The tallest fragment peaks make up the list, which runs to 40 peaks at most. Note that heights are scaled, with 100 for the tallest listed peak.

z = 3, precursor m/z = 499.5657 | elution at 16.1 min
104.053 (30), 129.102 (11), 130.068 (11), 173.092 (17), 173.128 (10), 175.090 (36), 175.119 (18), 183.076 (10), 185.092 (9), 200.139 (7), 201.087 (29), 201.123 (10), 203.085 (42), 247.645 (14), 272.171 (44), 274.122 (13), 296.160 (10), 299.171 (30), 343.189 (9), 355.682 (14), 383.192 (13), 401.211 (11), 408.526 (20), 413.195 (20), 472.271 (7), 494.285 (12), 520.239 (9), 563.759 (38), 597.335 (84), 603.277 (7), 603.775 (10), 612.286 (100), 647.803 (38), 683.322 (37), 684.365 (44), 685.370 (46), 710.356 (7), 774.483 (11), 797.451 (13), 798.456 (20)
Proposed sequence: MAAPSVDDTDYRR, firm
PTMs: none | Formula: C61H97N19O23S | Calculated mass: 1495.6725 Da | Intensity explained: 51% | Bonds covered: 9 of 12 | From protein: Pyrophosphate--fructose 6-phosphate 1-phosphotransferase (pfp, B2UM45) | Position in protein: 84-96 | Protein's organism: Akkermansia muciniphila | Neutral mass: 1495.675 Da | Stretches of unproven order: V6-D7, T9-D10, Y11-R12
Identified fragments: {"y1": 175.12, "y3": 494.29, "y3^2": 247.65, "y5": 710.36, "y5^2": 355.68, "y6^2": 413.20, "y8^2": 520.24, "y9^2": 563.76, "y10^2": 612.29, "y10^3": 408.53, "y11^2": 647.80, "y12^2": 683.32, "b2": 203.09, "b3": 274.12, "y10-H2O^2": 603.28, "y10-NH3^2": 603.78, "a2": 175.09, "internal PS": 185.09, "imm. M": 104.05}
Looks chimeric with: EALSPVEPR, 2+, precursor 499.27. Ions: b2 201.09, y2 272.17, y3 401.21, y5 597.34, y6 684.37, y7 797.45

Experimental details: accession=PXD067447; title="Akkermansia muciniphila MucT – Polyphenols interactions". Biological source: Akkermansia muciniphila ATCC BAA-835. Conditions of this sample: strain: MucT (ATCC BAA-835); material: cells; medium: basal medium; treatment: vehicle control; time: 21 h. The digest was prepared with trypsin. The mass spectrometer used was Orbitrap Exploris 480, with HCD as the fragmentation method.